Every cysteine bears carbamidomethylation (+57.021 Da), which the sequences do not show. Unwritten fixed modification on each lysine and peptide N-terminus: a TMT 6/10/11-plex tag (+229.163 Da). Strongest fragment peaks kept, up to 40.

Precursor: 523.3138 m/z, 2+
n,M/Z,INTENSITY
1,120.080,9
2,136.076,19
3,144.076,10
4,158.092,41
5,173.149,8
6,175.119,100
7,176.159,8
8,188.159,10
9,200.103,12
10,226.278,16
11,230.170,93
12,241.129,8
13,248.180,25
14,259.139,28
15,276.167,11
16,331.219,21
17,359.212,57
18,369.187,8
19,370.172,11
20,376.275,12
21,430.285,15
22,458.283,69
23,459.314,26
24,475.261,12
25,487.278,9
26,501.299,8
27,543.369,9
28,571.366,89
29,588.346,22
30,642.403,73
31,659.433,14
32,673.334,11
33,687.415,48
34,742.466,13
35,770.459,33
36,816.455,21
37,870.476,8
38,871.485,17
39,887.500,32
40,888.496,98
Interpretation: EVLAQTR
Conf.: very high
Also possible: none in contention
Elemental formula: C42[13C]4H81N12[15N]O14 | Calculated monoisotopic mass: 1044.6130 Da | Precursor error: -0.0 ppm | Matched intensity: 66% | Cleavages seen: 6 of 6
Ions assigned:
* 175.12 = y(1)
* 276.17 = y(2)
* 475.26 = y(4)
* 588.35 = y(5)
* 687.42 = y(6)
* 359.21 = b(1)
* 458.28 = b(2)
* 571.37 = b(3)
* 642.40 = b(4)
* 770.46 = b(5)
* 158.09 = y(1)-NH3
* 259.14 = y(2)-NH3
* 331.22 = a(1)
* 430.29 = a(2)
* 543.37 = a(3)
* 742.47 = a(5)
* 200.10 = AQ internal
* 230.17 = intact tag

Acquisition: The material is from Homo sapiens. Conditions of this sample: strain: SaOS-2; material: osteosarcoma cells; tmt mix: MST4 overexpression and empty vector control, three replicates each. Enzymatic digestion was performed using trypsin. For these measurements the instrument was Orbitrap Fusion and fragmentation was done by HCD.